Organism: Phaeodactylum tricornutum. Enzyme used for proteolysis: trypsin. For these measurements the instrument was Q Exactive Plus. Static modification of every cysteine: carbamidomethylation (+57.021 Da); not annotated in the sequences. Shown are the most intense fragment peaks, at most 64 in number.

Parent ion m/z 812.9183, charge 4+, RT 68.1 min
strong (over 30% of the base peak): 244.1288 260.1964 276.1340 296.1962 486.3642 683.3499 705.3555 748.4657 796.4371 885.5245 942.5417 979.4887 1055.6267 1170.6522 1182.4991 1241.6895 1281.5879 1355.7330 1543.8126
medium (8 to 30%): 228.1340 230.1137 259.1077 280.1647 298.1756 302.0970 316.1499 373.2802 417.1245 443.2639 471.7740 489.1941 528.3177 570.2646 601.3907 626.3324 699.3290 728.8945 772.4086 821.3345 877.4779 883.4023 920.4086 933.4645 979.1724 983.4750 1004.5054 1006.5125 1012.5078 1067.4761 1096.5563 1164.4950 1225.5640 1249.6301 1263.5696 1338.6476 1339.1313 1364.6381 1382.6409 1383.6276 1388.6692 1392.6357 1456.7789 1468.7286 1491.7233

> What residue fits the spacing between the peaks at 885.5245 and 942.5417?
The spacing of 57.0172 matches glycine (G), whose residue mass is 57.0215.

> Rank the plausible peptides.
ITVDGEDFTRPYTPISTNADIGHFDLLIK (99%)

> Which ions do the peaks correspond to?
y(8)	942.5417
y(2)	260.1964
y(10)	1170.6522
y(14)	1543.8126
y(9)	1055.6267
b(3)-H2O	296.1962
y(11)	1241.6895
y(6)	748.4657
y(12)	1355.7330
y(4)	486.3642
y(7)	885.5245
y(14)++	772.4086
y(16)++	877.4779
y(7)++	443.2639
y(9)++	528.3177
internal TVD	316.1499
y(8)++	471.7740
internal DGE	302.0970
y(13)	1456.7789
y(5)	601.3907
internal PIS	298.1756
internal PIS-H2O	280.1647
y(3)	373.2802
internal DGED	417.1245
y(13)++	728.8945

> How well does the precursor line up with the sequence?
Expected m/z 812.9173; deviation +1.2 ppm.